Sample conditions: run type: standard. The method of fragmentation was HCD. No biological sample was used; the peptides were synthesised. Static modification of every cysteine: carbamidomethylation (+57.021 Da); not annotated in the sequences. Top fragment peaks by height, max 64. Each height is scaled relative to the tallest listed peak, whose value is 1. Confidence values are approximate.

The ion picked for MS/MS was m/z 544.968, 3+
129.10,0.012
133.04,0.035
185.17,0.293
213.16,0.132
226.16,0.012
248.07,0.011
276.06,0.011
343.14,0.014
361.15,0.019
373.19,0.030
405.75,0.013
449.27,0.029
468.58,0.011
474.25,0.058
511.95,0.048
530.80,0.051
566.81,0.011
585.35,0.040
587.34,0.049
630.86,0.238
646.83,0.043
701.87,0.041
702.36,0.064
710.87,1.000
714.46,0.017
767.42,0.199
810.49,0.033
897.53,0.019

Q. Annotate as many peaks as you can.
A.
129.10 → y1-H2O
133.04 → Imm-C(cam)
185.17 → a2
213.16 → b2
226.16 → int. PK
248.07 → int. CS
343.14 → int. LCS-H2O
361.15 → int. LCS
373.19 → b3
405.75 → y7²⁺
449.27 → y8²⁺
474.25 → y12³⁺
511.95 → y13³⁺
530.80 → y9²⁺
585.35 → y5
587.34 → y10²⁺
630.86 → y11²⁺
701.87 → y12-H2O²⁺
702.36 → y12-NH3²⁺
710.87 → y12²⁺
767.42 → y13²⁺
810.49 → y7
897.53 → y8

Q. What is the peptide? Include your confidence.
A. VLCSLYSPKPNRAK (very high)